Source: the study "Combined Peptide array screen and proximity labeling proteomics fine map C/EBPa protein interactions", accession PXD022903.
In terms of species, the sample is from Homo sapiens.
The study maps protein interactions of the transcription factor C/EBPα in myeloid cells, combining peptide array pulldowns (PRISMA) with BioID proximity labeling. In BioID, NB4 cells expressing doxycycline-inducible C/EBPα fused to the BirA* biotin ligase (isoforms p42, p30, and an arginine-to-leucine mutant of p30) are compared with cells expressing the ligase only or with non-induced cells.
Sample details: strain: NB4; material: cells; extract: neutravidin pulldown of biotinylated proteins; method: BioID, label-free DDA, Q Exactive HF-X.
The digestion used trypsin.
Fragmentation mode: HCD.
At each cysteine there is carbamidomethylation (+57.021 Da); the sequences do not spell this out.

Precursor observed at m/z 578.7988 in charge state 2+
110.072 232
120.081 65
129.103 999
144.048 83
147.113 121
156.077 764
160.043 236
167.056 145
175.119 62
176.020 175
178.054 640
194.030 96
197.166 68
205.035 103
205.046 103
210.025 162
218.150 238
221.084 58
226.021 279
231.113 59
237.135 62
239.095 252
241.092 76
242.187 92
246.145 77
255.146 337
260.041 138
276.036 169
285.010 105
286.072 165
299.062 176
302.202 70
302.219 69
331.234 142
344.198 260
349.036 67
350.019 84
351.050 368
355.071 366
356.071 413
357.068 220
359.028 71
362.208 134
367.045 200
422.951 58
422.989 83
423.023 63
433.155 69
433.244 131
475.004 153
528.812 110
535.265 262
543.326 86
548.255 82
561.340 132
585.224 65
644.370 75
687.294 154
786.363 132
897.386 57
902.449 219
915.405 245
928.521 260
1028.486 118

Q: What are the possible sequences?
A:
1. KLEVSTEDVH (0.99)

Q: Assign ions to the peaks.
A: 156.077 [y1], 255.146 [y2], 915.405 [y8], 110.072 [immonium H], 902.449 [b8], 687.294 [y6], 786.363 [y7], 1028.486 [y9], 242.187 [b2], 433.155 [internal STED], 237.135 [y2-H2O]

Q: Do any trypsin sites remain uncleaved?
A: 1, C-terminal to K1.